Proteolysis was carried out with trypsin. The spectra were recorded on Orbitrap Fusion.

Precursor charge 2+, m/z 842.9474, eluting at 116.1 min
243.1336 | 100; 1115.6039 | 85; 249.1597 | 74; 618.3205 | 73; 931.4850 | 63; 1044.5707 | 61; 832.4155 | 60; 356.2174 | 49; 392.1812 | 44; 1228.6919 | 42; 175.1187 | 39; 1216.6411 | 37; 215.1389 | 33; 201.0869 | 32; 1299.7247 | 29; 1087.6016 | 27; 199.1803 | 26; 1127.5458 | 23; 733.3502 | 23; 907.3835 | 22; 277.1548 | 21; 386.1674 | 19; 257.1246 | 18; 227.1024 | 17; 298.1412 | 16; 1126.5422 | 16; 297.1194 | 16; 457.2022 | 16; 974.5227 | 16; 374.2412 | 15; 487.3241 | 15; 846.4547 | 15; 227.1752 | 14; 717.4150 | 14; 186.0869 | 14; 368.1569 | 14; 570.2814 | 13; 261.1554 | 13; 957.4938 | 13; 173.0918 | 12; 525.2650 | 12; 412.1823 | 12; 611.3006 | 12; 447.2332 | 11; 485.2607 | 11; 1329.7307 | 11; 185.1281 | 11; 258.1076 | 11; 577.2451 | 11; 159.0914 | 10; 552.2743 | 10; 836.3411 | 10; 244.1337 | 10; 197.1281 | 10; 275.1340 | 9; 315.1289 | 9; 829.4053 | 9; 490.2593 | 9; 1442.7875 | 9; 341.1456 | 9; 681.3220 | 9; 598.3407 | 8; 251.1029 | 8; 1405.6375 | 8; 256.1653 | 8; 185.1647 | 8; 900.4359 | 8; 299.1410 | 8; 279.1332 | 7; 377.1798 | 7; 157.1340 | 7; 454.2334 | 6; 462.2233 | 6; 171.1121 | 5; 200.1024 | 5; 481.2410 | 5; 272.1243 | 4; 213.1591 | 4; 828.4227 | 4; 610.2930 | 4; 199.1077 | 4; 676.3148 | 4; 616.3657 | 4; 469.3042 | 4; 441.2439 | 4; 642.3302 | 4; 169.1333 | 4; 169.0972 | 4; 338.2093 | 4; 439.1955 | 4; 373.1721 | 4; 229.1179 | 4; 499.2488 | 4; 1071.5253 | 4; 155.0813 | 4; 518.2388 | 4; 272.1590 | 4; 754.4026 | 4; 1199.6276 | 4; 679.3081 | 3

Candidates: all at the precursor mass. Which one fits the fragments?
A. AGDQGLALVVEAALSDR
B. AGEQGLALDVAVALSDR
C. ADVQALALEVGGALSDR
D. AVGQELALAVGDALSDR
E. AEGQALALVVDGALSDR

Option E.

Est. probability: 0.99
Labelled peaks: 175.1187 = y1 | 377.1798 = y3 | 490.2593 = y4 | 618.3205 = y6 | 733.3502 = y7 | 832.4155 = y8 | 931.4850 = y9 | 1044.5707 = y10 | 1115.6039 = y11 | 1228.6919 = y12 | 1299.7247 = y13 | 201.0869 = b2 | 258.1076 = b3 | 386.1674 = b4 | 457.2022 = b5 | 570.2814 = b6 | 754.4026 = b8 | 368.1569 = b4-H2O | 439.1955 = b5-H2O | 552.2743 = b6-H2O | 173.0918 = a2 | 256.1653 = int ALA | 257.1246 = int GQA | 272.1243 = int VDG | 272.1590 = int ALS | 297.1194 = int EGQ-H2O | 315.1289 = int EGQ